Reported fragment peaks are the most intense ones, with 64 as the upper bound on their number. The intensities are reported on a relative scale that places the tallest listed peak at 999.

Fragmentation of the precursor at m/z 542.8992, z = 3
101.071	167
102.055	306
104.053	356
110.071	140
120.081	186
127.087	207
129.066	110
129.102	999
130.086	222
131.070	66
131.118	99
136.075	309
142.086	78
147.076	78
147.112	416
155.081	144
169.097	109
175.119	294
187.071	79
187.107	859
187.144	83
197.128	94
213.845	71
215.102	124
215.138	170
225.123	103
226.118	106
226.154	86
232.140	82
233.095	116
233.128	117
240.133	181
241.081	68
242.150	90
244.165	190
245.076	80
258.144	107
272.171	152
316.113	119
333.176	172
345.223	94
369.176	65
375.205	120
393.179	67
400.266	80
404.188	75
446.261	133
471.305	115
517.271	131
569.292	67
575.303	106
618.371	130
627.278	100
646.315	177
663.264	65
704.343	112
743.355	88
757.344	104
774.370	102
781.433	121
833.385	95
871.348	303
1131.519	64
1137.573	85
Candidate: M[Oxidation]EKEEMEEELGEK
Probability correct: 80%
Also possible: MEKEEM[Oxidation]EEELGEK [20%]
From protein: Cingulin (Cgn, P59242)
Position in protein: 582-594
Neutral mass: 1625.676 Da
Explained peaks for the first candidate:
101.071	167 unknown
102.055	306 immonium E
104.053	356 immonium M
110.071	140 unknown
120.081	186 unknown
127.087	207 unknown
129.066	110 unknown
129.102	999 y1-18
130.086	222 y1-17
131.070	66 unknown
131.118	99 unknown
136.075	309 unknown
142.086	78 unknown
147.076	78 unknown
147.112	416 y1
155.081	144 unknown
169.097	109 unknown
175.119	294 unknown
187.071	79 unknown
187.107	859 unknown
187.144	83 unknown
197.128	94 unknown
213.845	71 unknown
215.102	124 unknown
215.138	170 unknown
225.123	103 unknown
226.118	106 unknown
226.154	86 unknown
232.140	82 unknown
233.095	116 unknown
233.128	117 unknown
240.133	181 unknown
241.081	68 unknown
242.150	90 unknown
244.165	190 unknown
245.076	80 unknown
258.144	107 y2-18
272.171	152 unknown
316.113	119 unknown
333.176	172 y3
345.223	94 unknown
369.176	65 unknown
375.205	120 unknown
393.179	67 unknown
400.266	80 unknown
404.188	75 unknown
446.261	133 y4
471.305	115 unknown
517.271	131 unknown
569.292	67 unknown
575.303	106 y5
618.371	130 unknown
627.278	100 unknown
646.315	177 unknown
663.264	65 b5
704.343	112 y6
743.355	88 unknown
757.344	104 unknown
774.370	102 unknown
781.433	121 unknown
833.385	95 y7
871.348	303 unknown
1131.519	64 unknown
1137.573	85 unknown

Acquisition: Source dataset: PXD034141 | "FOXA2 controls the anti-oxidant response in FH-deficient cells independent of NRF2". Sample organism: Mus musculus. Sample details: strain: Fh1fl/fl cell line; material: cells; genotype: wild type (Fh1 floxed); time: 48 hours culture; extract: RIME immunoprecipitation, on-bead tryptic digest. The digestion used trypsin. Run on Q Exactive HF, fragmented with HCD.